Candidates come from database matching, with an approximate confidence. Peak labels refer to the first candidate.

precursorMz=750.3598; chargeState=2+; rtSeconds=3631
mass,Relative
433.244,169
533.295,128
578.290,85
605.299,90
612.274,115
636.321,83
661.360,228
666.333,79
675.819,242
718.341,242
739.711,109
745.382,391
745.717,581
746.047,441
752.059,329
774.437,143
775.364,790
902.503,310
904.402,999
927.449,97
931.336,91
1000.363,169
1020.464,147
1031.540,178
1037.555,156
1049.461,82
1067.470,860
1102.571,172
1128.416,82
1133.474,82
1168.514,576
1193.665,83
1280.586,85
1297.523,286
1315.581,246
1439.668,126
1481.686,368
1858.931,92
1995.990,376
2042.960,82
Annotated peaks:
ion	m/z
b4	433.244
b5-H2O	578.290
y6	718.341
y7	775.364
y8	904.402
y9-H2O	1049.461
y9	1067.470
y10	1168.514
y11	1315.581
Potential peptides: {"ALFTYEGNSNDIR": "99%"}
Modifications: none
Formula: C65H98N18O23
Explained intensity: 41%
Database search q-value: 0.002
Protein: Drebrin-like protein (DBNL, Q9UJU6)
Organism: Homo sapiens
Measured neutral mass: 1498.705 Da
Cleavage: one end was not made by the enzyme
Residues whose order the peaks leave open: A1-L2, N8-R13

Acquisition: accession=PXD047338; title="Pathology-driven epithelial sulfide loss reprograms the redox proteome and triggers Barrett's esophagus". The sample derives from Homo sapiens. Recorded for this sample: material: esophageal biopsy. Enzyme: trypsin. Note that the instrument was timsTOF Pro 2.